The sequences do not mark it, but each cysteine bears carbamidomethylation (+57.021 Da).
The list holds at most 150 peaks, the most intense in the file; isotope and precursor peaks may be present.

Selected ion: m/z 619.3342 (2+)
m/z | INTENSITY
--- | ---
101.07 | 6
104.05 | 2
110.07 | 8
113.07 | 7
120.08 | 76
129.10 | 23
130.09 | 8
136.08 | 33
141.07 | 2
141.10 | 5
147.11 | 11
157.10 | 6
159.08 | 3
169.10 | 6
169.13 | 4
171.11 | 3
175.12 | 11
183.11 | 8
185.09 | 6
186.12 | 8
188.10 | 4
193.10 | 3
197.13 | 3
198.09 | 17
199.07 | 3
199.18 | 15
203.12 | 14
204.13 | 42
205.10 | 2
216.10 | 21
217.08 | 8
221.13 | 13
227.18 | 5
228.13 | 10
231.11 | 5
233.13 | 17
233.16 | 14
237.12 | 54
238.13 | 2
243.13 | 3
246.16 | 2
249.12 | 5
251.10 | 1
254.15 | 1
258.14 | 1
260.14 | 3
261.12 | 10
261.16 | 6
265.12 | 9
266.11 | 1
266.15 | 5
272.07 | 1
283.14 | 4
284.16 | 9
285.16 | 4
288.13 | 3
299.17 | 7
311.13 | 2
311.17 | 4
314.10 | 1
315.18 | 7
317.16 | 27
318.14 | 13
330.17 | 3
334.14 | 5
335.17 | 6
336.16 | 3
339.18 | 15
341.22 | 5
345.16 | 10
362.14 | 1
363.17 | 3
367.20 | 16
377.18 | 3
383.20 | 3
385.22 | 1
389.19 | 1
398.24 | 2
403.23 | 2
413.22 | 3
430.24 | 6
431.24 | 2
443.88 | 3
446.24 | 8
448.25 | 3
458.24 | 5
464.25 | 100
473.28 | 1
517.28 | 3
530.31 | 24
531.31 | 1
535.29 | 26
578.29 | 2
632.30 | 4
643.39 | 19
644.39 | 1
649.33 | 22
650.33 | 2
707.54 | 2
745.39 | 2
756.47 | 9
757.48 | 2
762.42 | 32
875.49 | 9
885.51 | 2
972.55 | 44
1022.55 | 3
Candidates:
1. GGTFLLNAPYGK (99%)
Calculated monoisotopic mass: 1236.6503 Da
Backbone bonds with an ion: 9 of 11
Precursor neutral mass: 1236.654 Da
Ions assigned:
ion	m/z
y1	147.11
y2	204.13
y3	367.20
y4	464.25
y5	535.29
y6	649.33
y7	762.42
y8	875.49
b3	216.10
b4	363.17
y1-18	129.10
y1-17	130.09
y2-18	186.12
y4-18	446.24
y6-17	632.30
y7-17	745.39
b3-18	198.09
b4-18	345.16
b5-18	458.24
a3	188.10
a4	335.17
internal GT-18	141.07
internal AP-28	141.10
internal GT	159.08
internal AP	169.10
internal LL-28	199.18
internal TF-28	221.13
internal LL	227.18
internal LN	228.13
internal TF-18	231.11
internal PY-28	233.13
internal FL-28	233.16
internal TF	249.12
internal PY	261.12
internal FL	261.16
internal NAP	283.14
internal LNA	299.17
internal LLN	341.22
internal APYG	389.19
imm. F	120.08
imm. Y	136.08
y6+i	650.33
Further peaks fit a co-eluting peptide: TYSELIGNIAR/2 at m/z 618.83, with y1 175.12, y2 246.16, b2 265.12, y4 473.28, y5 530.31, y6 643.39, y7 756.47, y8 885.51, y9 972.55

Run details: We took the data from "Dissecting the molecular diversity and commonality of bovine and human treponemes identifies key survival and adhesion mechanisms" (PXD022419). Experimental condition: material: cell pellet. Proteolytic enzyme: trypsin. Analysis was carried out on Q Exactive.